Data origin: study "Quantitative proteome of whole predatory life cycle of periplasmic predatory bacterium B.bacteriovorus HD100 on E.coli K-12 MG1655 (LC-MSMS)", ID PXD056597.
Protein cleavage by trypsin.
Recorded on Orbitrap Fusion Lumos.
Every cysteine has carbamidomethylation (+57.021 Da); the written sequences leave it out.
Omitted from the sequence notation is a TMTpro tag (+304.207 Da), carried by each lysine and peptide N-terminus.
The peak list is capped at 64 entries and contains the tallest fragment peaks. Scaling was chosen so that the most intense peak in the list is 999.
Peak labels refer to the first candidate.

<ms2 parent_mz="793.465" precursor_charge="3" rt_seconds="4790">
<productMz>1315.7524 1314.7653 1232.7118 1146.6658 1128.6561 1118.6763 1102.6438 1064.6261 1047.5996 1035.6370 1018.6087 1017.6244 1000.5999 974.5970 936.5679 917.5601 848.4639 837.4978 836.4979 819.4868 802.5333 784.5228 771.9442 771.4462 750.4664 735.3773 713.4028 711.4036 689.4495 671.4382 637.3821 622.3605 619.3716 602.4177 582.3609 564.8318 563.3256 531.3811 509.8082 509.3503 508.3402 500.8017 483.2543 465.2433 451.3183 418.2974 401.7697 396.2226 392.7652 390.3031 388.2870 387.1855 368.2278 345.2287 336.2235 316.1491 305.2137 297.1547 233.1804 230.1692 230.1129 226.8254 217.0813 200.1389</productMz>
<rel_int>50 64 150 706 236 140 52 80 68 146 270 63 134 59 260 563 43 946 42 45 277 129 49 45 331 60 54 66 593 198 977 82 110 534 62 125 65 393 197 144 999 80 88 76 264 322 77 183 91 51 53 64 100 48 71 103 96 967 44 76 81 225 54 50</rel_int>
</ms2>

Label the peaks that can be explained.
451.3183 y1, 508.3402 y2, 637.3821 y3, 750.4664 y4, 837.4978 y5, 936.5679 y6, 1064.6261 y7, 1232.7118 y9, 418.2974 b1, 531.3811 b2, 602.4177 b3, 689.4495 b4, 802.5333 b5, 917.5601 b6, 1018.6087 b7, 1146.6658 b8, 1314.7653 b10, 619.3716 y3-H2O, 819.4868 y5-H2O, 1047.5996 y7-NH3, 671.4382 b4-H2O, 784.5228 b5-H2O, 1000.5999 b7-H2O, 1128.6561 b8-H2O, 390.3031 a1, 1118.6763 a8, 217.0813 int DT, 230.1129 int TQ, 297.1547 int QPA, 316.1491 int SLD, 387.1855 int ASLD, 396.2226 int PAQV, 483.2543 int PAQVS, 305.2137 intact tag

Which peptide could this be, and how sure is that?
LIASLDTQPAQVSIEGK
Reliability: 99%
Lower-ranked matches: none in contention

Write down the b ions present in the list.
b1, b2, b3, b4, b5, b6, b7, b8 and b10.

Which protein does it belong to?
Fimbrial assembly protein (pilQ, Q6MPI6), residues 461 to 477.